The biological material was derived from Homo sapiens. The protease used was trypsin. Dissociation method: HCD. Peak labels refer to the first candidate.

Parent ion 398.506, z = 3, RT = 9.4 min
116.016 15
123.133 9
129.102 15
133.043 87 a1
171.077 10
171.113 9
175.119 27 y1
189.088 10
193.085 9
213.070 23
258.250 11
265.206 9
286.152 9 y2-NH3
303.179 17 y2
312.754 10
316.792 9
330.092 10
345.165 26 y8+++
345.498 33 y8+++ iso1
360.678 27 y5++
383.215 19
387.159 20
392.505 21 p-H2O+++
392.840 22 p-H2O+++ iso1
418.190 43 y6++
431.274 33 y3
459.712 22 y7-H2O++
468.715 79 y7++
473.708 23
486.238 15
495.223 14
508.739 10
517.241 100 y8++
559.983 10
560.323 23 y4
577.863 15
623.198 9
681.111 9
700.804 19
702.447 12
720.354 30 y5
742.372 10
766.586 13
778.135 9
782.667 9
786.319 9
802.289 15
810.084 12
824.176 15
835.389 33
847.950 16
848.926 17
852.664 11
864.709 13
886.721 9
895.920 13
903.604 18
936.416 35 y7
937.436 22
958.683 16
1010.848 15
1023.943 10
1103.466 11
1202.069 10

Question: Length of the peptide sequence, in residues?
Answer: Number of residues: 9.

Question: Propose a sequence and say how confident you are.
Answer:
* C(+57.02)PTDC(+57.02)EKQR	almost certain, 99%